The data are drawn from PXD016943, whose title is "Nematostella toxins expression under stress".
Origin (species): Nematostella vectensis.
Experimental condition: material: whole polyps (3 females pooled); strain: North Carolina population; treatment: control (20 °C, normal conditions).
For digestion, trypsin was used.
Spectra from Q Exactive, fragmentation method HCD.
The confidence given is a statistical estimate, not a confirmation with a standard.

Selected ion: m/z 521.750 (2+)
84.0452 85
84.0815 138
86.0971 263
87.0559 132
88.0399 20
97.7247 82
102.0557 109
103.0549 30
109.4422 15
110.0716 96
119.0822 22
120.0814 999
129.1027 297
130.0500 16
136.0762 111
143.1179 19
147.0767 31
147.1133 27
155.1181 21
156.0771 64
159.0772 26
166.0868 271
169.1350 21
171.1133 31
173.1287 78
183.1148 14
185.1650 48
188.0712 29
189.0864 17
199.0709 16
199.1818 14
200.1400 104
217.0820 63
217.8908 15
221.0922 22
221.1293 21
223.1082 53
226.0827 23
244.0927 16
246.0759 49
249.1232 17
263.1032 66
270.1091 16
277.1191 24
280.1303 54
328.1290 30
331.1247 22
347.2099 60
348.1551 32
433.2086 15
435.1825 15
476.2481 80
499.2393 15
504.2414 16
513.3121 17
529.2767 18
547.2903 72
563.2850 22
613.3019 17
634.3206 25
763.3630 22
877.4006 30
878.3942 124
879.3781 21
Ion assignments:
166.09,y1
280.13,y2
200.14,b2
347.21,b3
476.25,b4
547.29,b5
634.32,b6
763.36,b7
877.40,b8
263.10,y2-NH3
183.11,b2-NH3
529.28,b5-H2O
159.08,internal AS
189.09,internal SE-CO
199.07,internal SE-H2O
217.08,internal SE
226.08,internal EN-H2O
244.09,internal EN
249.12,internal FE-CO
277.12,internal FE
331.12,internal SEN
348.16,internal FEA
84.05,imm E-H2O
84.08,imm K-NH3
87.06,imm N
102.06,imm E
120.08,imm F
Putative peptide: AKFEASENF
Probability correct: 0.99
PTMs: none; Chemical formula: C47H67N11O16; Theoretical neutral mass: 1041.4767 Da; Bonds covered: 7 of 8; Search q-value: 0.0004; Organism: Nematostella vectensis; Observed mass: 1041.485 Da; Residues whose order the peaks leave open: A1-K2